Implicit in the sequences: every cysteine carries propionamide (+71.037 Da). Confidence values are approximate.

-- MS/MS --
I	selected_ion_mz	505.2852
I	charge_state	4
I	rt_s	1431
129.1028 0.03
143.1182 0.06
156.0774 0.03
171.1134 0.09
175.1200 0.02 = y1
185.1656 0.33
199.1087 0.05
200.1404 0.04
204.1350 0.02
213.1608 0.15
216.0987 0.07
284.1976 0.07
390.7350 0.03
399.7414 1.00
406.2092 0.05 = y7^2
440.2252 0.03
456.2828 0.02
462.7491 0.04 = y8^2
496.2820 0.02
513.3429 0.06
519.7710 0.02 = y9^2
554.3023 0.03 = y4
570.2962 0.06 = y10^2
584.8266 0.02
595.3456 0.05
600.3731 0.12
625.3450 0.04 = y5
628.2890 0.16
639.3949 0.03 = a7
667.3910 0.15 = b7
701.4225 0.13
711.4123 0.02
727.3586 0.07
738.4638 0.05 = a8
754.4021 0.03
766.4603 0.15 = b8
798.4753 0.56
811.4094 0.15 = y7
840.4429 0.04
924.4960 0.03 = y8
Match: LARPTGAVITNIGEAHIER - 99%
PTMs: none; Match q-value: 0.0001; Source protein: UDP-N-acetylmuramoyl-tripeptide--D-alanyl-D-alanine ligase (murF, A0A1M6CD42); Precursor neutral mass: 2017.112 Da; Residues whose order the peaks leave open: L1-A7, G13-E14, H16-E18
Apparently also in the isolation window: VLPTSPLVGK (2+, m/z 505.82): 204.1350 [y2] | 213.1608 [b2] | 513.3429 [y5] | 595.3456 [b6] | 600.3731 [y6] | 701.4225 [y7] | 798.4753 [y8]

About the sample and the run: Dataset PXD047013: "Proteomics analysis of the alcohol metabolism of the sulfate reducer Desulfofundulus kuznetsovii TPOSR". The material is from Desulfofundulus sp. TPOSR. The sample: strain: TPOSR (DSM 110707); genome: GCF_011393055.1; material: cells; treatment: lactate (20 mM) as electron donor; time: mid-exponential phase. The protease used was trypsin. Fragmentation was carried out by HCD, with Orbitrap Exploris 480 as the instrument.